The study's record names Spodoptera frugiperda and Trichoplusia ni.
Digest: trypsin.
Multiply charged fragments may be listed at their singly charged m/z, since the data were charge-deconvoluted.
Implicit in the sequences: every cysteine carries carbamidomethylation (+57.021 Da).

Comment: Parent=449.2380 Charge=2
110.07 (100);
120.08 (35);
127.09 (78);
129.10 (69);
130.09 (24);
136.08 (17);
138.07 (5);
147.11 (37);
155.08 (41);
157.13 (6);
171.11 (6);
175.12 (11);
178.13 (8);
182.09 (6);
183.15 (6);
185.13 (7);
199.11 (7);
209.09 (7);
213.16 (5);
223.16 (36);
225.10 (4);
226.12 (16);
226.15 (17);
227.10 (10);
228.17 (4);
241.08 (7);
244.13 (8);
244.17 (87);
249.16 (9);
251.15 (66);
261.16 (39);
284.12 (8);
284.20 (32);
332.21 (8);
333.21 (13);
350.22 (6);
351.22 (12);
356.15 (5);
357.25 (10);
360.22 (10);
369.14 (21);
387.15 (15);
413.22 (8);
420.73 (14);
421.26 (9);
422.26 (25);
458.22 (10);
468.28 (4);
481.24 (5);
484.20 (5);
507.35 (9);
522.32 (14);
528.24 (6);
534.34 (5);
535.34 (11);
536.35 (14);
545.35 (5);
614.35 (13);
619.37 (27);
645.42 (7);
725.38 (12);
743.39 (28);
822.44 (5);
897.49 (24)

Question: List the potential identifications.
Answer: GPEEQLPK
How sure: 0.99
Other contenders: none in contention

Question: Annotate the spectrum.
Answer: 127.09 -> a2 | 129.10 -> y1-H2O | 130.09 -> y1-NH3 | 147.11 -> y1 | 155.08 -> b2 | 226.15 -> y2-H2O | 244.17 -> y2 | 284.12 -> b3 | 356.15 -> internal PEE | 357.25 -> y3 | 369.14 -> internal EEQ-H2O | 387.15 -> internal EEQ | 420.73 -> y7++ | 468.28 -> y4-NH3 | 484.20 -> internal PEEQ | 614.35 -> y5 | 725.38 -> y6-H2O | 743.39 -> y6 | 822.44 -> y7-H2O

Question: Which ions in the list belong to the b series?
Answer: b2 and b3.

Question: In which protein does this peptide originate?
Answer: CCR4-NOT transcription complex subunit 1 (LOC118264049, A0A9R0EGU2, Spodoptera frugiperda), residues 635 to 642; number of other genes with the same peptide: 1.

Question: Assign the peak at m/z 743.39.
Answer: m/z 743.39 is due to y6, that is, the last 6 residues (EEQLPK), charge 1+.